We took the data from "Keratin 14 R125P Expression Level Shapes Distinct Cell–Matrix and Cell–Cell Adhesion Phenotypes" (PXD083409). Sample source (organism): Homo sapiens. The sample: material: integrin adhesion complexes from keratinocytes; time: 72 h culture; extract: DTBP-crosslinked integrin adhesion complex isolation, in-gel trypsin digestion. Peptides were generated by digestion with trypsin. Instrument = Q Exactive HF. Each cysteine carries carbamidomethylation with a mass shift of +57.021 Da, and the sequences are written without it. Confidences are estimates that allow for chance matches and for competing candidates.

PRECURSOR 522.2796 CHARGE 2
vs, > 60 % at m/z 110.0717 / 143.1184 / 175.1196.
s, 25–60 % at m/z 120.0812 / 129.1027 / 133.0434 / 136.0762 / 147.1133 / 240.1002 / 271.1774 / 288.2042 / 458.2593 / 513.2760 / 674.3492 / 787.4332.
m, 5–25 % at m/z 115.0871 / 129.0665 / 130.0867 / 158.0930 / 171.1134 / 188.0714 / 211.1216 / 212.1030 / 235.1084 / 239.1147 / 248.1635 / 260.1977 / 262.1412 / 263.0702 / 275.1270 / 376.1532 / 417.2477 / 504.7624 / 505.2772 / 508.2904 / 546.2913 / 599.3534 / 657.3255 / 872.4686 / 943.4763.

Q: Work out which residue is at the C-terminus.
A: Residue: arginine (R).

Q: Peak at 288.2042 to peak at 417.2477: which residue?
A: Spacing 129.0435 -> glutamate (E), residue mass 129.0426.

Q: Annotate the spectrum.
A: 175.12 y1; 787.43 y6; 674.35 y5; 288.20 y2; 513.28 parent-18^2+; 271.18 y2-17; 240.10 b2-17; 546.29 y4; 239.11 b2-18; 158.09 y1-17; 657.33 y5-17; 417.25 y3

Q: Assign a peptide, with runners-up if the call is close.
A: QQLQEELR - 0.99

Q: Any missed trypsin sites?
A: None present.

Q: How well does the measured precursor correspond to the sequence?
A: The mass error is +3.8 ppm, as the calculated m/z is 522.2776.